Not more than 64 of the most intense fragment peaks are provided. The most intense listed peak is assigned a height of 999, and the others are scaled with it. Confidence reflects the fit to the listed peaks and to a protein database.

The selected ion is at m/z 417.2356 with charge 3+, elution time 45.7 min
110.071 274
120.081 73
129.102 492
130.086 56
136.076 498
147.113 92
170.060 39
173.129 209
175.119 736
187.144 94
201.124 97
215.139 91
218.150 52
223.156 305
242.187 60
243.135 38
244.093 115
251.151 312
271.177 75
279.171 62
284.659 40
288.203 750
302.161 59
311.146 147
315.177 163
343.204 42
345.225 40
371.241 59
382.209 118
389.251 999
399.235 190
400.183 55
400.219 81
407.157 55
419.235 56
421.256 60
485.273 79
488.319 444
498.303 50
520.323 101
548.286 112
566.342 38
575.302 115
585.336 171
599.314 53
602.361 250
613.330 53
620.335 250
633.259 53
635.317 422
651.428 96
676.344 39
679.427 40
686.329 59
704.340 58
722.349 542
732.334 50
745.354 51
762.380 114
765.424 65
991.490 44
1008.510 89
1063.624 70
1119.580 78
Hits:
- LKNEYNVTIR (confidence 0.99)
Calculated mass: 1248.6826 Da | Precursor error: +1.9 ppm | Share of listed intensity explained: 51% | Cleavages seen: 7 of 9 | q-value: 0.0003
Peak identities:
110.071 274 ?
120.081 73 ?
129.102 492 ?
130.086 56 ?
136.076 498 imm(Y)
147.113 92 ?
170.060 39 ?
173.129 209 int(VT-CO)
175.119 736 y1
187.144 94 int(TI-CO)
201.124 97 int(VT)
215.139 91 int(TI)
218.150 52 ?
223.156 305 ?
242.187 60 b2
243.135 38 ?
244.093 115 int(NE)
251.151 312 ?
271.177 75 y2-NH3
279.171 62 ?
284.659 40 ?
288.203 750 y2
302.161 59 ?
311.146 147 ?
315.177 163 ?
343.204 42 ?
345.225 40 ?
371.241 59 y3-H2O
382.209 118 ?
389.251 999 y3
399.235 190 ?
400.183 55 ?
400.219 81 ?
407.157 55 int(NEY)
419.235 56 ?
421.256 60 ?
485.273 79 b4
488.319 444 y4
498.303 50 ?
520.323 101 ?
548.286 112 ?
566.342 38 ?
575.302 115 ?
585.336 171 y5-NH3
599.314 53 ?
602.361 250 y5
613.330 53 ?
620.335 250 ?
633.259 53 ?
635.317 422 ?
651.428 96 ?
676.344 39 ?
679.427 40 ?
686.329 59 ?
704.340 58 ?
722.349 542 ?
732.334 50 ?
745.354 51 b6-NH3
762.380 114 b6
765.424 65 y6
991.490 44 y8-NH3
1008.510 89 y8
1063.624 70 ?
1119.580 78 y9-NH3

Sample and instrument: Digest: trypsin. These spectra were measured on Orbitrap Exploris 480.